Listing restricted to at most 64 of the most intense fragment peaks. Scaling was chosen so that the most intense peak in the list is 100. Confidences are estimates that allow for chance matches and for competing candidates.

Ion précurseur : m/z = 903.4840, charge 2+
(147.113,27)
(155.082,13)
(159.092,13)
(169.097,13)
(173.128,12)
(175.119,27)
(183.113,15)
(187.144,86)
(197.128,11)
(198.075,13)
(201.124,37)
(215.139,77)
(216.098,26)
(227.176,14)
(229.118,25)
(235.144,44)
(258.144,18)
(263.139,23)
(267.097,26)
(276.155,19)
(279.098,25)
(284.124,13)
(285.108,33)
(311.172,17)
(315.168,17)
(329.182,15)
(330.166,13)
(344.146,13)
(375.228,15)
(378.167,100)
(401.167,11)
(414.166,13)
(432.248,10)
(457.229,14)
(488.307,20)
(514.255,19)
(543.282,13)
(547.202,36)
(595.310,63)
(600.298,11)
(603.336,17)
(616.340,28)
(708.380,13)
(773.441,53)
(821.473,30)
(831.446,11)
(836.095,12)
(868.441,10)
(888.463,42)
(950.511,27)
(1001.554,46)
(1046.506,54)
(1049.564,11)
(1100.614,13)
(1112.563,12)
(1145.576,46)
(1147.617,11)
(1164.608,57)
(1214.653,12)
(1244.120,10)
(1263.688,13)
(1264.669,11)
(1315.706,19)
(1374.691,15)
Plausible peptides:
- VYDITNVLDGIDLVEK, probability 99%
PTMs: none | Molecular formula: C81H132N18O28 | Calculated mass: 1804.9458 Da | Intensity explained: 35% | Backbone bonds with an ion: 13 of 15 | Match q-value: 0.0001 | Protein match: Transcription factor E2F6 (E2F6, O75461) | Organism: Homo sapiens
Peak assignments:
mz,ion
378.17,b(3)
773.44,y(7)
1001.55,y(9)
235.14,a(2)
888.46,y(8)
147.11,y(1)
263.14,b(2)
488.31,y(4)
276.16,y(2)
1315.71,y(12)
258.14,y(2)-18
603.34,y(5)
311.17,int ITN-18
315.17,int TNV
375.23,y(3)
329.18,int ITN
457.23,int DLVE
1100.61,y(10)
330.17,int DIT
1214.65,y(11)
401.17,int DGID

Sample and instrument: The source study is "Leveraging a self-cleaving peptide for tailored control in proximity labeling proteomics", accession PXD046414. Taxonomy: Homo sapiens. Sample conditions: material: cells; extract: streptavidin pull-down of biotinylated proteins. The protein sample was treated with trypsin for digestion. Instrument: Q Exactive HF. Processing: isotope clusters collapsed and converted to charge 1; other peaks left as measured.